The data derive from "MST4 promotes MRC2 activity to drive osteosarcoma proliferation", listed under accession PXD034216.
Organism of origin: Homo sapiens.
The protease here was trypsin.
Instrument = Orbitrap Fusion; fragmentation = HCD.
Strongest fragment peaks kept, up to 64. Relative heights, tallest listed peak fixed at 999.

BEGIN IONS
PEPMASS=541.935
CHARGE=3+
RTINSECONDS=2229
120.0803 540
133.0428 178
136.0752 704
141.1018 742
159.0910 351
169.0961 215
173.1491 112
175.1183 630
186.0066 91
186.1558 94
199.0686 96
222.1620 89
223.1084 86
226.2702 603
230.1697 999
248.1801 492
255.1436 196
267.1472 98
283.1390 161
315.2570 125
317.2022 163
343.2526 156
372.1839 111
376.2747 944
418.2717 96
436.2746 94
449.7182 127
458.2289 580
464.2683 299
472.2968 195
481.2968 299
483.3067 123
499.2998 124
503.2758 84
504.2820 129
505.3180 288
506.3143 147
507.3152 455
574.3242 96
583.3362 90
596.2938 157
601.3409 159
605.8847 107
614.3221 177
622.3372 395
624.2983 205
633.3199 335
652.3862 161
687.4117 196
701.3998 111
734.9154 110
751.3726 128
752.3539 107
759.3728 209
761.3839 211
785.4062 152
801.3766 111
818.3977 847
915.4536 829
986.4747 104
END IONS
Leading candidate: [TMT6plex]-SFC[Carbamidomethyl]QSYDMK[TMT6plex], 99%
Elemental formula: C65[13C]8H112N14[15N]2O21S2; Share of listed intensity explained: 33%; Backbone bonds with an ion: 8 of 8; Taxon: Homo sapiens; Measured neutral mass: 1622.783 Da
Annotated peaks: y1 = 376.2747, y2 = 507.3152, y3 = 622.3372, y4 = 785.4062, b1 = 317.2022, b2 = 464.2683, b3 = 624.2983, b4 = 752.3539, a2 = 436.2746, immonium F = 120.0803, immonium C(cam) = 133.0428, immonium Y = 136.0752, tag ion = 230.1697